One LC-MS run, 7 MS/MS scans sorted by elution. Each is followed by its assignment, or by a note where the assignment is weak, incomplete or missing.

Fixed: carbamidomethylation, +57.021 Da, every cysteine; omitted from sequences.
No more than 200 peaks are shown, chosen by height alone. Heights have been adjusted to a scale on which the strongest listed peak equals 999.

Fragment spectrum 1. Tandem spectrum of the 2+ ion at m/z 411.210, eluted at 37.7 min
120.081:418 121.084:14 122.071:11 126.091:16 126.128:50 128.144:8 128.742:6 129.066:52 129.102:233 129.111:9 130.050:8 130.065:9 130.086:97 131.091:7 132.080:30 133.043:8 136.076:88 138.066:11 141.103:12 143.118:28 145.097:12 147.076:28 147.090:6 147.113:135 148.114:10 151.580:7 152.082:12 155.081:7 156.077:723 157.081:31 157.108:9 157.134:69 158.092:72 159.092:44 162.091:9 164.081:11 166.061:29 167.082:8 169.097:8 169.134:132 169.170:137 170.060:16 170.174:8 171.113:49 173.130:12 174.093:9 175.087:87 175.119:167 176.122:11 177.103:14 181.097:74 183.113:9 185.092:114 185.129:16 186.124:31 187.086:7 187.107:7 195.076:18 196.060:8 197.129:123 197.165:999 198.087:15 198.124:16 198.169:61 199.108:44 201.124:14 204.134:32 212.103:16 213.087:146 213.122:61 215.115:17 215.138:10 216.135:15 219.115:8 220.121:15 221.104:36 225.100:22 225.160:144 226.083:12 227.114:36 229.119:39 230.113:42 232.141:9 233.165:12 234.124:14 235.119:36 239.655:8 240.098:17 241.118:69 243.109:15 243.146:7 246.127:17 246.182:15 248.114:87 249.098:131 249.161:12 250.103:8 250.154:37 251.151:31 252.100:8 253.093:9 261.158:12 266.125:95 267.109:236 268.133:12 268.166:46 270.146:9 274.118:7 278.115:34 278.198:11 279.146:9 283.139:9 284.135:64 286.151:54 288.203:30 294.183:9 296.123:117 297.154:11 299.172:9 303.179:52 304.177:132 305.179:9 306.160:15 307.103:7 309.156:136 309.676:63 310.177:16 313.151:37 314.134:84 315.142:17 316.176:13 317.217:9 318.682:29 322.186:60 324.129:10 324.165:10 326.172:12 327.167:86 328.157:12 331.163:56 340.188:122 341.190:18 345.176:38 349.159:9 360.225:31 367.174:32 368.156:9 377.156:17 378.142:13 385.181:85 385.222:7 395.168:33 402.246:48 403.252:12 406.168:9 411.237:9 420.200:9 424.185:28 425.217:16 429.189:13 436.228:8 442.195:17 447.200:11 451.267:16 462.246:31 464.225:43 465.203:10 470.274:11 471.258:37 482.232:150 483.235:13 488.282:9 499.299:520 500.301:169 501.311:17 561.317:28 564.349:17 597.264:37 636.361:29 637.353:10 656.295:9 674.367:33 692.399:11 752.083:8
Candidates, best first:
1. [+26.0157]-VVDPTQH 90%
Monoisotopic mass: 820.4079 Da; Observed mass: 820.405 Da
Ions assigned: 126.09 b1, 138.07 y1-H2O, 156.08 y1, 157.08 y1+i, 197.17 a2, 198.17 a2+i, 225.16 b2, 266.13 y2-H2O, 267.11 y2-NH3, 284.14 y2, 296.12 int DPT-H2O, 309.16 int PTQ-H2O, 314.13 int DPT, 327.17 int PTQ, 340.19 b3, 341.19 b3+i, 367.17 y3-H2O, 368.16 y3-NH3, 385.18 y3, 442.20 int DPTQ, 464.23 y4-H2O, 465.20 y4-NH3, 482.23 y4, 483.24 y4+i, 597.26 y5

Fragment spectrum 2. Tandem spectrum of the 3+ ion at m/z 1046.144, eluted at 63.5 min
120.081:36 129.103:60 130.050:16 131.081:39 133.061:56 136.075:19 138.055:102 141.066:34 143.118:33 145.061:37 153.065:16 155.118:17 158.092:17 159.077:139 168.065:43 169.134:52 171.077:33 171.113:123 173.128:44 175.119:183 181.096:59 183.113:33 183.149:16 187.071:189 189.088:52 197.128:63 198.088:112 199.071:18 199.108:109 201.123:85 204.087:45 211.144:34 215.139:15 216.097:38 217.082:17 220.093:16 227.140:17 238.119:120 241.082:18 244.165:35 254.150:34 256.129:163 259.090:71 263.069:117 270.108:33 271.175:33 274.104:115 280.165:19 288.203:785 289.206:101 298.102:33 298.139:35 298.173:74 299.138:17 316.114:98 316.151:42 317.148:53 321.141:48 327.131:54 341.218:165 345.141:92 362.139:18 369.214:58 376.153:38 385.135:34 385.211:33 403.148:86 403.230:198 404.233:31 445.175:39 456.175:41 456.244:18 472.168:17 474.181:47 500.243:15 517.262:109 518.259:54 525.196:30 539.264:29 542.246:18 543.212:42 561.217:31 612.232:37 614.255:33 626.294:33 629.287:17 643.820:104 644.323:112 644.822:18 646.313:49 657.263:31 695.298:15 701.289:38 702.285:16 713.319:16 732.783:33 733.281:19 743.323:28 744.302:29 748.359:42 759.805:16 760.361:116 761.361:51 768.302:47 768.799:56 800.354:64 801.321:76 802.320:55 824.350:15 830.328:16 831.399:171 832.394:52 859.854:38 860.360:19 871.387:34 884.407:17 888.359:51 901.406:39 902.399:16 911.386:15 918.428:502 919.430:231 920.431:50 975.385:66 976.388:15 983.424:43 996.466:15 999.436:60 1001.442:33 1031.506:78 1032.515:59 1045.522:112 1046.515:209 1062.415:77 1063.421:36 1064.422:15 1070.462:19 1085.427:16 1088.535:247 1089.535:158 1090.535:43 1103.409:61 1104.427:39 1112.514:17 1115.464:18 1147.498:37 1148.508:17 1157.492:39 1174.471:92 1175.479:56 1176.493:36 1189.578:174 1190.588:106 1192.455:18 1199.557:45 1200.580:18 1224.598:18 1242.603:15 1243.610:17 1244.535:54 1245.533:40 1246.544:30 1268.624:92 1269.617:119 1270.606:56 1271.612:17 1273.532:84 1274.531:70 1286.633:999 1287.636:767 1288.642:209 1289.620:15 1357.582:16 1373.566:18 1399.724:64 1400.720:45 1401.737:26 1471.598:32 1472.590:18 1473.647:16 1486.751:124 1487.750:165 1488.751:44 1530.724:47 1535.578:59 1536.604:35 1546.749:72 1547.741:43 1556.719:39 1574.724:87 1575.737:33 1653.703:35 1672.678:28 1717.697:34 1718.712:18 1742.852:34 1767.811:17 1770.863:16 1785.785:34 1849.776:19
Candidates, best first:
1. ASGEESSSGSSHAVM[+15.9949]DISLPTGISANQDDLR at M+2 99%
Monoisotopic mass: 3133.4106 Da; Observed mass: 3135.410 Da (M+2 peak)
Ions assigned: 131.08 a2, 141.07 b2-H2O, 143.12 int AV-CO, 145.06 int SG, 158.09 y1-NH3, 159.08 b2, 171.11 int AV, 173.13 int IS-CO, 175.12 y1, 181.10 int PT-H2O, 183.11 int IS-H2O, 183.15 int LP-CO, 187.07 int GE, 189.09 int ES-CO, 198.09 b3-H2O, 199.07 int ES-H2O, 199.11 int PT, 201.12 int IS, 211.14 int LP, 216.10 b3, 217.08 int ES, 238.12 int PTG-H2O, 241.08 int EE-H2O, 256.13 int PTG, 259.09 int EE, 263.07 int M[+15.9949]D, 271.18 y2-NH3, 274.10 int SGE, 288.20 y2, 289.21 y2+i, 298.10 int GEE-H2O, 298.14 int DIS-H2O, 316.11 int GEE, 316.15 int DIS, 317.15 a4, 327.13 b4-H2O, 345.14 b4, 362.14 int VM[+15.9949]D, 369.21 int LPTG, 376.15 int M[+15.9949]DI, 403.15 int SGEE, 403.23 y3, 404.23 y3+i, 456.18 b5-H2O, 456.24 int PTGIS, 474.18 b5, 500.24 y4-H2O, 518.26 y4, 543.21 b6-H2O, 561.22 b6, 629.29 y5-NH3, 643.82 y12^2, 644.32 y12^2+i, 644.82 y12^2+2i, 646.31 y5, 743.32 y6-NH3, 760.36 y6, 761.36 y6+i, 768.30 b16^2, 768.80 b16^2+i, 831.40 y7, 901.41 y8-NH3, 918.43 y8, 919.43 y8+i, 920.43 y8+2i, 1031.51 y9, 1032.52 y9+i, 1085.43 b12-H2O, 1088.54 y10, 1089.54 y10+i, 1090.54 y10+2i, 1103.41 b12, 1174.47 b13, 1175.48 b13+i, 1176.49 b13+2i, 1189.58 y11, 1190.59 y11+i, 1200.58 y23^2, 1245.53 a14, 1246.54 a14+i, 1268.62 y12-H2O, 1269.62 y12-NH3, 1273.53 b14, 1274.53 b14+i, 1286.63 y12, 1287.64 y12+i, 1288.64 y12+2i, 1357.58 b28-H2O^2, 1399.72 y13, 1400.72 y13+i, 1471.60 b16-CH4SO, 1472.59 b16-CH4SO+i, 1486.75 y14, 1487.75 y14+i, 1488.75 y14+2i, 1535.58 b16, 1717.70 b18-H2O, 1718.71 b18-H2O+i

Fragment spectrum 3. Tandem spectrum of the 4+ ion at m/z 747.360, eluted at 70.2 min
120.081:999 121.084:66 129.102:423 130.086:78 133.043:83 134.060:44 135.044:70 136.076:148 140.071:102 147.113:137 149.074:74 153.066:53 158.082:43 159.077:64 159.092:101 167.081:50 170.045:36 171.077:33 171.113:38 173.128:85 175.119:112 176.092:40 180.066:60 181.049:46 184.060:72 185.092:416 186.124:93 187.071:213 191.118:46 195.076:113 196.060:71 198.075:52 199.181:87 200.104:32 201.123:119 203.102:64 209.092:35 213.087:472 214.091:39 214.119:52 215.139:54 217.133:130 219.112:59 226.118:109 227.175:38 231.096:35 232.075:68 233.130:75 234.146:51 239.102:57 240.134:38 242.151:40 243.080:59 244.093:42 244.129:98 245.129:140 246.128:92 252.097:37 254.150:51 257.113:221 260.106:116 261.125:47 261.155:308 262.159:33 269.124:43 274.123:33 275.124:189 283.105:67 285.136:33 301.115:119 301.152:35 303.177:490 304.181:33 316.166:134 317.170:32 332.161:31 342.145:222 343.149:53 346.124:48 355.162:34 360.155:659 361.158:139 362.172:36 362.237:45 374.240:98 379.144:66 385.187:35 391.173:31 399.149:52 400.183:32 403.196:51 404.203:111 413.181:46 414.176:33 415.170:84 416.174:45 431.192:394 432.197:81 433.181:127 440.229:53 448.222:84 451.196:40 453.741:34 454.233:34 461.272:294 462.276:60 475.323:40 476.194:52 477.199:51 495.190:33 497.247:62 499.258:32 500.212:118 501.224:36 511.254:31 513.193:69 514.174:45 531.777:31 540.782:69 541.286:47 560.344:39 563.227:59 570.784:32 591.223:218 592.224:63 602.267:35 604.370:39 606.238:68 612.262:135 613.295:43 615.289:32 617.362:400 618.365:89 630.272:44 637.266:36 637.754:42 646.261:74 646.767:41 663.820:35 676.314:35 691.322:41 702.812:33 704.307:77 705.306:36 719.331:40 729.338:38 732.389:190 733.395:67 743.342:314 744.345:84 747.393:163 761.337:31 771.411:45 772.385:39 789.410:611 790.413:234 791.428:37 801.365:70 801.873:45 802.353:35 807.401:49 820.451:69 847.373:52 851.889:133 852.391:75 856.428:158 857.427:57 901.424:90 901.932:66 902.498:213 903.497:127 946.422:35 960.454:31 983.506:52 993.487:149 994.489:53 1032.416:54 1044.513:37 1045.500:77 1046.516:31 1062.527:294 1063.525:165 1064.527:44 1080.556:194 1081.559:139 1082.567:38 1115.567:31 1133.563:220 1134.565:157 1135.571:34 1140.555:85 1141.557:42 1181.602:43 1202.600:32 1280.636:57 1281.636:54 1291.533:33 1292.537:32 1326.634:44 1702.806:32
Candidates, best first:
1. MQTTFHENMGNLQASLTPYTDELKSK at M+2 90%
Monoisotopic mass: 2983.4056 Da; Observed mass: 2985.411 Da (M+2 peak)
Ions assigned: 120.08 Imm-F, 121.08 Imm-F+i, 129.10 y1-H2O, 130.09 y1-NH3, 136.08 Imm-Y, 147.11 y1, 234.15 y2, 243.08 b2-NH3, 260.11 b2, 362.24 y3, 475.32 y4, 531.78 y9-H2O^2, 540.78 y9^2, 541.29 y9^2+i, 604.37 y5, 637.75 b11-NH3^2, 646.26 b11^2, 646.77 b11^2+i, 702.81 b12^2, 802.35 b14^2, 983.51 y8, 1046.52 y19-H2O^2, 1080.56 y9, 1081.56 y9+i, 1082.57 y9+2i, 1181.60 y10, 1291.53 b11, 1292.54 b11+i

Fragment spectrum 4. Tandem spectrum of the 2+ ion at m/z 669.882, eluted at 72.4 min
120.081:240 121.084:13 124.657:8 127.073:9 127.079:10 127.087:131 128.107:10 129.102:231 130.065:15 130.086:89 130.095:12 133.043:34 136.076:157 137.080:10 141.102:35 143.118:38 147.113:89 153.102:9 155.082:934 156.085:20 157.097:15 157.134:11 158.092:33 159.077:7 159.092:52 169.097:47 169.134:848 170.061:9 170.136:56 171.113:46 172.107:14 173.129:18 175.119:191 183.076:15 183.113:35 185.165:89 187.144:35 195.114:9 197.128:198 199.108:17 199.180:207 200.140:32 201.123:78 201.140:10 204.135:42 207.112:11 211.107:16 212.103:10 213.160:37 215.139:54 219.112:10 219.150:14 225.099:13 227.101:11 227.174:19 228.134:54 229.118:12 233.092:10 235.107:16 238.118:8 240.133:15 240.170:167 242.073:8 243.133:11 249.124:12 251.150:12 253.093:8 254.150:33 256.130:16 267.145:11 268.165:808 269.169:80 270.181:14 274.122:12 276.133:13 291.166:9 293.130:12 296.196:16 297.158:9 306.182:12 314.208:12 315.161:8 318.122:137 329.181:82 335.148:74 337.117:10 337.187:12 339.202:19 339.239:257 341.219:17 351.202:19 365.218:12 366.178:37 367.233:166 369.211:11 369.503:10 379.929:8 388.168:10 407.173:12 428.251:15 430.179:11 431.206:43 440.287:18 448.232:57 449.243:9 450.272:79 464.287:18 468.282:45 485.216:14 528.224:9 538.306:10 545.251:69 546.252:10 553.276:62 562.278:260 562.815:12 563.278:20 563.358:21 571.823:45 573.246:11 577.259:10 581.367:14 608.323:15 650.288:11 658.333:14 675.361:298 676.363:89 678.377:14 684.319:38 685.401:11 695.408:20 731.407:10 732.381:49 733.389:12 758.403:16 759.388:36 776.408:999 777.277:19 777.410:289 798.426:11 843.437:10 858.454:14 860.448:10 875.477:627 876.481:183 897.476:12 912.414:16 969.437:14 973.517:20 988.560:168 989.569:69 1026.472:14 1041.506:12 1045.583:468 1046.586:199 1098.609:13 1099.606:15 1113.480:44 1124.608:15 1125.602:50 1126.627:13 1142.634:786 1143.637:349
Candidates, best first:
1. PVPGLVTINICR 99%
Monoisotopic mass: 1337.7489 Da; Observed mass: 1337.749 Da
Ions assigned: 127.09 int PG-CO, 133.04 Imm-C(cam), 143.12 int GL-CO, 155.08 int PG, 156.09 int PG+i, 158.09 y1-NH3, 169.13 a2, 170.14 a2+i, 171.11 int GL, 173.13 int VT-CO, 175.12 y1, 183.11 int VT-H2O, 185.17 int LV-CO, 187.14 int TI-CO, 197.13 b2, 200.14 int IN-CO, 201.12 int VT, 213.16 int LV, 215.14 int TI, 228.13 int IN, 254.15 int VPG, 268.17 int PGL, 269.17 int PGL+i, 270.18 int GLV, 274.12 int IC, 296.20 int LVT-H2O, 314.21 int LVT, 318.12 y2-NH3, 329.18 int TIN, 335.15 y2, 341.22 int INI, 351.20 b4, 367.23 int VPGL, 388.17 int NIC, 428.25 int VTIN, 431.21 y3-NH3, 448.23 y3, 464.29 b5, 468.28 int PGLVT, 545.25 y4-NH3, 546.25 y4-NH3+i, 562.28 y4, 562.82 y10-H2O^2, 563.28 y4+i, 563.36 b6, 571.82 y10^2, 581.37 int PGLVTI, 658.33 y5-NH3, 675.36 y5, 676.36 y5+i, 758.40 y6-H2O, 759.39 y6-NH3, 776.41 y6, 777.41 y6+i, 858.45 y7-NH3, 875.48 y7, 876.48 y7+i, 988.56 y8, 989.57 y8+i, 1045.58 y9, 1046.59 y9+i, 1125.60 y10-NH3, 1142.63 y10, 1143.64 y10+i

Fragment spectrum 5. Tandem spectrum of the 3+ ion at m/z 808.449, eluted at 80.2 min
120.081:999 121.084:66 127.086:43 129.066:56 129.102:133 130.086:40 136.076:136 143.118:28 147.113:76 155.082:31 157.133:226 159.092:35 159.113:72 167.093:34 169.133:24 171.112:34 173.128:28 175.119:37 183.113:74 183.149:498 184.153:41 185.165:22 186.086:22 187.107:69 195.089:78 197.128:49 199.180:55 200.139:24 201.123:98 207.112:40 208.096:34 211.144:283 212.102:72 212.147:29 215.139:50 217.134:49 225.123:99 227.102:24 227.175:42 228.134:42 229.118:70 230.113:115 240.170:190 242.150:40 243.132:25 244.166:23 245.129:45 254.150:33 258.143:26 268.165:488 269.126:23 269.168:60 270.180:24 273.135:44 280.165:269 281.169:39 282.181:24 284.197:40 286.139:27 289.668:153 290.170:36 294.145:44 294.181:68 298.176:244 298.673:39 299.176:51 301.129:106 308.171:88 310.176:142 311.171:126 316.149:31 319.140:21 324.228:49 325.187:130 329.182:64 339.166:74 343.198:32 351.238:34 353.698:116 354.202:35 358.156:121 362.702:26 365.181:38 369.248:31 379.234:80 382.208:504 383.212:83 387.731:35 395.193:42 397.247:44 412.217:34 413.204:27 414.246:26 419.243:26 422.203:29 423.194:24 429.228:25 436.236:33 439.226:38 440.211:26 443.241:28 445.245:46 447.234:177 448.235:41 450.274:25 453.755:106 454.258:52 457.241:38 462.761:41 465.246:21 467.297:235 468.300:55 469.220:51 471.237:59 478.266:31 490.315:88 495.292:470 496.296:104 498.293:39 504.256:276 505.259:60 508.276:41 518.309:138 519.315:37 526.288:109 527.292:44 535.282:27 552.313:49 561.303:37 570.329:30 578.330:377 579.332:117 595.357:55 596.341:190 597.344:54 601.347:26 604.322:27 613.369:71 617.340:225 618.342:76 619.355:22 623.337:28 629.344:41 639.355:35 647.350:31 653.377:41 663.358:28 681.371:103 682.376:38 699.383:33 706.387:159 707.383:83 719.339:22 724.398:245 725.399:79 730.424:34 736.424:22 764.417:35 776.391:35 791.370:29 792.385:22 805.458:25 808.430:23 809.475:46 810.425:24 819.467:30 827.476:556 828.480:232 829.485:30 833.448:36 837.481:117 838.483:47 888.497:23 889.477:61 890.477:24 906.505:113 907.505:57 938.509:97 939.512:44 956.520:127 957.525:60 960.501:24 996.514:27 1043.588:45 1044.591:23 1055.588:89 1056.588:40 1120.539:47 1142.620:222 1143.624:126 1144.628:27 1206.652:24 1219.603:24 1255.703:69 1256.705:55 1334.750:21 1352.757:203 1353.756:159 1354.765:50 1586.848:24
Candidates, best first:
1. [+26.0157]-LQGGLTQLSFPLSVEPILGHYK 90%
Monoisotopic mass: 2422.3260 Da; Observed mass: 2422.325 Da
Ions assigned: 120.08 Imm-F, 121.08 Imm-F+i, 129.10 y1-H2O, 130.09 y1-NH3, 136.08 Imm-Y, 143.12 int GL-CO, 147.11 y1, 159.11 int SV-CO, 167.09 int GH-CO, 171.11 int GL, 173.13 int LS-CO, 183.11 int LS-H2O, 183.15 int PL-CO, 184.15 int PL-CO+i, 186.09 int QG, 187.11 int SV, 195.09 int GH, 197.13 int LT-H2O, 199.18 int IL-CO, 201.12 int LS, 211.14 int PL, 212.10 int TQ-H2O, 212.15 int PL+i, 215.14 int LT, 217.13 int FP-CO, 227.10 int EP, 227.18 int IL, 228.13 int GGL, 229.12 int VE, 230.11 int TQ, 240.17 a2, 242.15 int QL, 245.13 int FP, 268.17 b2, 269.17 b2+i, 273.14 int HY-CO, 280.17 int PLS-H2O, 281.17 int PLS-H2O+i, 284.20 int ILG, 298.18 int PLS, 299.18 int PLS+i, 301.13 int HY, 308.17 int LGH, 310.18 y2, 311.17 int QLS-H2O, 316.15 int SVE, 324.23 int PIL, 325.19 b3, 329.18 int QLS, 343.20 int LTQ, 365.18 b4-NH3, 382.21 b4, 383.21 b4+i, 397.25 int PLSV, 413.20 int SVEP, 414.25 y7^2, 445.25 int LSFP, 447.23 y3, 448.24 y3+i, 467.30 a5, 468.30 a5+i, 471.24 int LGHY, 478.27 b5-NH3, 495.29 b5, 496.30 b5+i, 504.26 y4, 505.26 y4+i, 518.31 int PILGH, 519.32 int PILGH+i, 526.29 int PLSVE, 527.29 int PLSVE+i, 578.33 b6-H2O, 579.33 b6-H2O+i, 596.34 b6, 597.34 b6+i, 617.34 y5, 618.34 y5+i, 619.36 y11-H2O^2, 623.34 int PLSVEP, 681.37 int PILGHY, 682.38 int PILGHY+i, 706.39 b7-H2O, 724.40 b7, 725.40 b7+i, 730.42 y6, 819.47 b8-H2O, 827.48 y7, 828.48 y7+i, 829.49 y7+2i, 837.48 b8, 838.48 b8+i, 906.51 b9-H2O, 907.51 b9-H2O+i, 938.51 y8-H2O, 939.51 y8-H2O+i, 956.52 y8, 957.53 y8+i, 1055.59 y9, 1056.59 y9+i, 1142.62 y10, 1143.62 y10+i, 1144.63 y10+2i, 1255.70 y11, 1256.71 y11+i, 1334.75 y12-H2O, 1352.76 y12, 1353.76 y12+i, 1354.77 y12+2i, 1586.85 y14

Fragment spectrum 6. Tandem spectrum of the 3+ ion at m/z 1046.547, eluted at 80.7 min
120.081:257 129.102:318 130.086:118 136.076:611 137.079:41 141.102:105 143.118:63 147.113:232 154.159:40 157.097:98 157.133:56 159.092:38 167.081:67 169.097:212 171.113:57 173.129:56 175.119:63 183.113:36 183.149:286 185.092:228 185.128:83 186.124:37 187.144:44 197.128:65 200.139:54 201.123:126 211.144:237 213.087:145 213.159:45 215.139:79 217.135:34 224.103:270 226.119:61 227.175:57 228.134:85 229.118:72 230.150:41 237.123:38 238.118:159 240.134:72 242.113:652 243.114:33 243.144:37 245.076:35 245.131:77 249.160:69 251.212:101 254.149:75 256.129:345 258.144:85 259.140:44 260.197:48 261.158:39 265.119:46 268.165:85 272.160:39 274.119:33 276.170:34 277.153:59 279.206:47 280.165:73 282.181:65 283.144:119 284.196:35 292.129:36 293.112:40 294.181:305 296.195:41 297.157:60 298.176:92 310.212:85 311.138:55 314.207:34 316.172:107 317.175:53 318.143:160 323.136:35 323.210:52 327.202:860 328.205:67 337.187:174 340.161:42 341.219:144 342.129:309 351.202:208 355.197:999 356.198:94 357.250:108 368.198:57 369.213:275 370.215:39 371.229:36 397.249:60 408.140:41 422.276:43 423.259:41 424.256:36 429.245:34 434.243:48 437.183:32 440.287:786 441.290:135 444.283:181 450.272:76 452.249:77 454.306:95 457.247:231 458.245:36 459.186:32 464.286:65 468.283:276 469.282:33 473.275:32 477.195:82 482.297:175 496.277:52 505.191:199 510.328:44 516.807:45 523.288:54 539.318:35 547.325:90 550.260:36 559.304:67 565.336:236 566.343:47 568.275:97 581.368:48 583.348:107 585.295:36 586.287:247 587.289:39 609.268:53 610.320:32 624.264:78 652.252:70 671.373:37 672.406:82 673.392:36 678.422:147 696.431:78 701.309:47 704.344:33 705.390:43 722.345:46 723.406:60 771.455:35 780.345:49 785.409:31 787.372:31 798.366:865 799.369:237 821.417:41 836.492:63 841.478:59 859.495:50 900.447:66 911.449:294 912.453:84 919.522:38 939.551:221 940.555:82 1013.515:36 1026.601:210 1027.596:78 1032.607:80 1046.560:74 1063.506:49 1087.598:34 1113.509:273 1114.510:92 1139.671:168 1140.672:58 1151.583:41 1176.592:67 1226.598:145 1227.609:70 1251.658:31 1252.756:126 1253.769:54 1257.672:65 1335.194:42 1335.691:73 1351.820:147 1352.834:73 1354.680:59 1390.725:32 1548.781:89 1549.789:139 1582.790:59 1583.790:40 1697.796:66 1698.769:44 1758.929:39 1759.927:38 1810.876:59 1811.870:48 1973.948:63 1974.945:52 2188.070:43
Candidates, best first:
1. LPSGLPASLLTLYLDNNKISDIPDEYFK at M+1 85%
Monoisotopic mass: 3135.6380 Da; Observed mass: 3136.619 Da (M+1 peak)
Ions assigned: 120.08 Imm-F, 129.10 y1-H2O, 130.09 y1-NH3, 136.08 Imm-Y, 137.08 Imm-Y+i, 147.11 y1, 183.15 a2, 211.14 b2, 224.10 int PSG-H2O, 238.12 int PAS-H2O, 240.13 int SGL-H2O, 242.11 int PSG, 243.11 int PSG+i, 254.15 int ASL-H2O, 256.13 int PAS, 258.14 int SGL, 268.17 int GLP, 272.16 int ASL, 276.17 y2-H2O, 277.15 y2-NH3, 280.17 b3-H2O, 282.18 int LPA, 294.18 y2, 296.20 int SLL-H2O, 298.18 b3, 314.21 int SLL, 327.20 a4, 328.21 a4+i, 337.19 b4-H2O, 342.13 int PDE, 355.20 b4, 356.20 b4+i, 369.21 int LPAS, 370.22 int LPAS+i, 408.14 int DEY, 440.29 a5, 441.29 a5+i, 450.27 b5-H2O, 452.25 int PSGLP, 457.25 y3, 468.28 b5, 469.28 b5+i, 482.30 int PASLL, 505.19 int PDEY, 523.29 int PSGLPA, 547.33 b6-H2O, 565.34 b6, 566.34 b6+i, 568.28 y4-H2O, 583.35 int PASLLT, 586.29 y4, 587.29 y4+i, 701.31 y5, 705.39 b8-H2O, 723.41 b8, 798.37 y6, 799.37 y6+i, 836.49 b9, 911.45 y7, 912.45 y7+i, 1032.61 b11-H2O, 1113.51 y9, 1114.51 y9+i, 1226.60 y10, 1227.61 y10+i, 1335.19 y23^2, 1335.69 y23^2+i, 1354.68 y11, 1582.79 y13, 1583.79 y13+i, 1697.80 y14, 1810.88 y15, 1811.87 y15+i, 1973.95 y16, 1974.95 y16+i, 2188.07 y18

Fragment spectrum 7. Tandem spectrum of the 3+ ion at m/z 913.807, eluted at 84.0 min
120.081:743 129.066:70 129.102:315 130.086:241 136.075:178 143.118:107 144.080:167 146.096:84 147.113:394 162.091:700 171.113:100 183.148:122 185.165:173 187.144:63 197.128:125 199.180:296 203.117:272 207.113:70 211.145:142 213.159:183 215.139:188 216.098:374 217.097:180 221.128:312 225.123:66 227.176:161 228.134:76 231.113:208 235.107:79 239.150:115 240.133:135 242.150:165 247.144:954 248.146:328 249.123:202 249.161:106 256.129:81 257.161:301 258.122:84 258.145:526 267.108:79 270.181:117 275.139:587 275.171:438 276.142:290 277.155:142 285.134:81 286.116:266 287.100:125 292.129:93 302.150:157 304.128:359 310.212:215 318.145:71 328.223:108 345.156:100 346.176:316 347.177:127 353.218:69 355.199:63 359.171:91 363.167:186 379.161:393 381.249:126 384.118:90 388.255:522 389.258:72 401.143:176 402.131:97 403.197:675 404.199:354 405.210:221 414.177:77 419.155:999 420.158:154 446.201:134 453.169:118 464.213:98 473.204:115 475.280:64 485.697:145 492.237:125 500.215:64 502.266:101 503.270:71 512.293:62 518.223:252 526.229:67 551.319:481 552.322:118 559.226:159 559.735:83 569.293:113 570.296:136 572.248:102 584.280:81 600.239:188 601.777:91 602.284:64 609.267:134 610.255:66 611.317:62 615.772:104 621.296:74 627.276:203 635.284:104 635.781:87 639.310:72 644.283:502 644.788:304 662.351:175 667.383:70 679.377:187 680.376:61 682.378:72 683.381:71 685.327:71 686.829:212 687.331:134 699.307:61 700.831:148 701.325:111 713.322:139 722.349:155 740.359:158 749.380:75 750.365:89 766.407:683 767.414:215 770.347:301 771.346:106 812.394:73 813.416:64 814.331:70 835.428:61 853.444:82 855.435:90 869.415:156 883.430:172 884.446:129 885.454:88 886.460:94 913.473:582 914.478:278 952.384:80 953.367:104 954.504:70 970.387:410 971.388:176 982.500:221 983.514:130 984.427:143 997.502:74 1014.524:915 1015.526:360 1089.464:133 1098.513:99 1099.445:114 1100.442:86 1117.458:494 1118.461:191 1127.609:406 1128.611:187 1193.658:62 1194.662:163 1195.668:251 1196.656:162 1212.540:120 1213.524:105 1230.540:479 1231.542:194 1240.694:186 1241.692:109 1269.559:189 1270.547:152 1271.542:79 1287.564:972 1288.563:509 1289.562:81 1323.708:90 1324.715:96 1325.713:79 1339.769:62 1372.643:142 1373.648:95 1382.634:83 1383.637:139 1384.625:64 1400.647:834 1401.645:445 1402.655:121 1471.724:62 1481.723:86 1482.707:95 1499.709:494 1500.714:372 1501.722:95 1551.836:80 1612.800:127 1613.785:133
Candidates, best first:
1. [+42.0106]-FNDVGEEHFIGLVLITFSQYLQK 40%
Observed mass: 2738.399 Da
Ions assigned: 120.08 Imm-F, 129.10 y1-H2O, 130.09 y1-NH3, 136.08 Imm-Y, 143.12 int IG-CO, 147.11 y1, 162.09 a1, 171.11 int IG, 185.17 int LV-CO, 187.14 int IT-CO, 197.13 int IT-H2O, 199.18 int LI-CO, 207.11 int FS-CO, 213.16 int LV, 215.14 int IT, 216.10 int SQ, 217.10 int FS-H2O, 221.13 int TF-CO, 227.18 int LI, 231.11 int TF-H2O, 235.11 int FS, 242.15 int LQ, 249.12 int TF, 249.16 int YL-CO, 257.16 y2-H2O, 258.15 y2-NH3, 267.11 int EH, 270.18 int GLV, 275.17 y2, 277.16 int YL, 285.13 int HF, 286.12 b2-H2O, 287.10 b2-NH3, 292.13 int QY, 304.13 b2, 310.21 int LIT-H2O, 328.22 int LIT, 345.16 int FSQ-H2O, 363.17 int FSQ, 379.16 int SQY, 388.26 y3, 389.26 y3+i, 401.14 b3-H2O, 402.13 b3-NH3, 405.21 int QYL, 414.18 int EHF, 419.16 b3, 420.16 b3+i, 453.17 int GEEH, 464.21 int TFSQ, 485.70 b8^2, 500.22 b4-H2O, 518.22 b4, 526.23 int FSQY, 551.32 y4, 552.32 y4+i, 615.77 b10^2, 635.28 b11-H2O^2, 635.78 b11-H2O^2+i, 644.28 b11^2, 644.79 b11^2+i, 662.35 y5-NH3, 679.38 y5, 680.38 y5+i, 700.83 b12^2, 749.38 y6-NH3, 750.37 b13^2, 766.41 y6, 767.41 y6+i, 952.38 b8-H2O, 953.37 b8-NH3, 970.39 b8, 971.39 b8+i, 997.50 y8-NH3, 1014.52 y8, 1015.53 y8+i, 1089.46 a9, 1099.45 b9-H2O, 1100.44 b9-H2O+i, 1117.46 b9, 1118.46 b9+i, 1127.61 y9, 1128.61 y9+i, 1212.54 b10-H2O, 1213.52 b10-NH3, 1230.54 b10, 1231.54 b10+i, 1240.69 y10, 1241.69 y10+i, 1269.56 b11-H2O, 1287.56 b11, 1288.56 b11+i, 1289.56 b11+2i, 1339.77 y11, 1372.64 a12, 1373.65 a12+i, 1382.63 b12-H2O, 1383.64 b12-H2O+i, 1400.65 b12, 1401.65 b12+i, 1402.66 b12+2i, 1471.72 a13, 1499.71 b13, 1500.71 b13+i, 1501.72 b13+2i, 1612.80 b14

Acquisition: Digestion was done with trypsin. Measurements were performed with Q Exactive as the instrument.